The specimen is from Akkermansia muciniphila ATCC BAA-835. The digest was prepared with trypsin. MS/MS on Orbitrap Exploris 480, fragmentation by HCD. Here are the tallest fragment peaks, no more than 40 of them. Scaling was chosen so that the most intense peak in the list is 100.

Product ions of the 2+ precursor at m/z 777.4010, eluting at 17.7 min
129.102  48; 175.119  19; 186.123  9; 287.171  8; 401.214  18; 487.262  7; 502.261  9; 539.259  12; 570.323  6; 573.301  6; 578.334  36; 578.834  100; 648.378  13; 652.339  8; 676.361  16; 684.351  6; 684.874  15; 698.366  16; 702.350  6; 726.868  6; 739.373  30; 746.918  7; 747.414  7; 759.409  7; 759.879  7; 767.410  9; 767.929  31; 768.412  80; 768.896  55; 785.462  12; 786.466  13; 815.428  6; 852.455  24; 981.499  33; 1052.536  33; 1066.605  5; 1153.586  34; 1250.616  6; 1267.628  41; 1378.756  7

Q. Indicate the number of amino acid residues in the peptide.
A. 14 residues in total.

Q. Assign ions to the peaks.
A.
175.119 → y1 +R
539.259 → y4 +SYN
652.339 → y5 +L
739.373 → y6 +S
852.455 → y7 +L
981.499 → y8 +E
1052.536 → y9 +A
1153.586 → y10 +T
1267.628 → y11 +N
698.366 → y12²⁺ +K
726.868 → y13²⁺ +G
287.171 → b3 +TGK
401.214 → b4 +N
502.261 → b5 +T
573.301 → b6 +A
702.350 → b7 +E
815.428 → b8 +L
1250.616 → y11-NH3
768.896 → prec-NH3²⁺
186.123 → internal GK

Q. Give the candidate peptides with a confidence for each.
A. TGKNTAELSLSYNR (99%)

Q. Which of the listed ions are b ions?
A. b3, b4, b5, b6, b7 and b8.

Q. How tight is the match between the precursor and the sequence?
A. theoretical_mz=777.3995; error=+1.9 ppm.

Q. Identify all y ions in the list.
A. y1, y4, y5, y6, y7, y8, y9, y10, y11, y12 and y13.